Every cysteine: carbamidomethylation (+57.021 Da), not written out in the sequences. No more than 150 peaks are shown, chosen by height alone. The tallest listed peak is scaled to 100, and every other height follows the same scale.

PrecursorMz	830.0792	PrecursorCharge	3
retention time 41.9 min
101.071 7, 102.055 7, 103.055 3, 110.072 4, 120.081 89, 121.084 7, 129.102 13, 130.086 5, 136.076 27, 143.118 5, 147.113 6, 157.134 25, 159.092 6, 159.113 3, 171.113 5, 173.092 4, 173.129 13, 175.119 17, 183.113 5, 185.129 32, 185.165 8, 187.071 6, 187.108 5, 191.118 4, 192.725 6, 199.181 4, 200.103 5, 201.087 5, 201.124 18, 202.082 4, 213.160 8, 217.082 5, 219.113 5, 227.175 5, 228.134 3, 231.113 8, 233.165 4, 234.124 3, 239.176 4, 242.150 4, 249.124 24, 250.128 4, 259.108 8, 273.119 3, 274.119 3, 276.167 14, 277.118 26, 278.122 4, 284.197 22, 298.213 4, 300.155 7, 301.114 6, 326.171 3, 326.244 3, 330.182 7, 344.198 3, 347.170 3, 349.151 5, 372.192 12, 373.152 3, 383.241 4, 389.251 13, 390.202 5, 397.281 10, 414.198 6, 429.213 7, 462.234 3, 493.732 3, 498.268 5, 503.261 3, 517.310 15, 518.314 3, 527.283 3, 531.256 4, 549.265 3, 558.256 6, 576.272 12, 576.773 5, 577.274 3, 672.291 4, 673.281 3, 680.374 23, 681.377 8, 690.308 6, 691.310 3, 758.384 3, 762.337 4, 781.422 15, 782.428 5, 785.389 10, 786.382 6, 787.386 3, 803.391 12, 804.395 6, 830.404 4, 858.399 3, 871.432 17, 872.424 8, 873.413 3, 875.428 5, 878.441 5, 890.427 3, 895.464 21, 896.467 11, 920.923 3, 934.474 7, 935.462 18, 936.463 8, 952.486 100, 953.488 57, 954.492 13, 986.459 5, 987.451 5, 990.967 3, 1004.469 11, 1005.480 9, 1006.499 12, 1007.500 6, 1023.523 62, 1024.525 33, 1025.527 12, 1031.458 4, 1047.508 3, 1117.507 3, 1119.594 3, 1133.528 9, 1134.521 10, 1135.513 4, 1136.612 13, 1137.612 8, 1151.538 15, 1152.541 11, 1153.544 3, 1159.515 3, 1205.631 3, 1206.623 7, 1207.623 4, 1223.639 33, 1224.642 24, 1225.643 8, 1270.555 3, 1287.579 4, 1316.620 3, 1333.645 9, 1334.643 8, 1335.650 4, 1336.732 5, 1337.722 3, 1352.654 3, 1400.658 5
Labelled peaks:
y8	952.486
immonium F	120.081
y9	1023.523
y8 isotope	953.488
y9 isotope	1024.525
y11	1223.639
int(LA)	185.129
immonium Y	136.076
b2	277.118
int(LA-CO)	157.134
y11 isotope	1224.642
a2	249.124
y5	680.374
y7	895.464
int(IS)	201.124
y8-NH3	935.462
y1	175.119
b10	1151.538
y4	517.310
y6	781.422
y2	276.167
y10	1136.612
y3	389.251
y8 2nd isotope	954.492
int(IS-CO)	173.129
b3-H2O	372.192
b5	576.272
y9-NH3	1006.499
b7	803.391
y9 2nd isotope	1025.527
y7 isotope	896.467
b9	1004.469
b10 isotope	1152.541
b10-NH3	1134.521
b7-H2O	785.389
b12-H2O	1333.645
b10-H2O	1133.528
b9 isotope	1005.480
y10 isotope	1137.612
b2-H2O	259.108
b8-H2O	872.424
y5 isotope	681.377
b12-H2O isotope	1334.643
y11 2nd isotope	1225.643
y8-NH3 isotope	936.463
y8-H2O	934.474
immonium F isotope	121.084
int(LGE)	300.155
b4-H2O	429.213
y11-NH3	1206.623
immonium Q	101.071
a1	102.055
b6	690.308
int(LGEN)	414.198
int(GEN)	301.114
y9-NH3 isotope	1007.500
b7 isotope	804.395
int(GE)	187.071
b5-H2O	558.256
b9-H2O	986.459
int(SNF)	349.151
y6 isotope	782.428
b9-NH3	987.451
y12	1336.732
int(IS-H2O)	183.113
b3	390.202
y7-NH3	878.441
int(LG-CO)	143.118
int(LG)	171.113
int(SN)	202.082
b12-H2O 2nd isotope	1335.650
a2 isotope	250.128
y11-NH3 isotope	1207.623
int(QL)	242.150
b2 isotope	278.122
b10 2nd isotope	1153.544
y9-H2O 2+	503.261
b8	890.427
y4 isotope	518.314
b6-NH3	673.281
y11-H2O	1205.631
int(GNT)	273.119
int(NI)	228.134
int(ISNF)	462.234
b6 isotope	691.310
b5 isotope	577.274
Peptide candidates: {"EFLGENISNFLSLAGNTYQLTR isolated at M+1": "fairly high"}
PTMs: none | Molecular formula: C111H171N29O36 | Monoisotopic mass: 2486.2442 Da | Cleavages seen: 19 of 21 | Protein's organism: Homo sapiens | Neutral mass: 2487.216 Da (M+1 peak) | Order taken from the database: E1-F2, G4-E5

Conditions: Source organism: Homo sapiens. Sample conditions: material: blood plasma; clinical group: obesity; extract: undepleted plasma digest. The proteins had been digested by trypsin. Precursor fragmentation: HCD.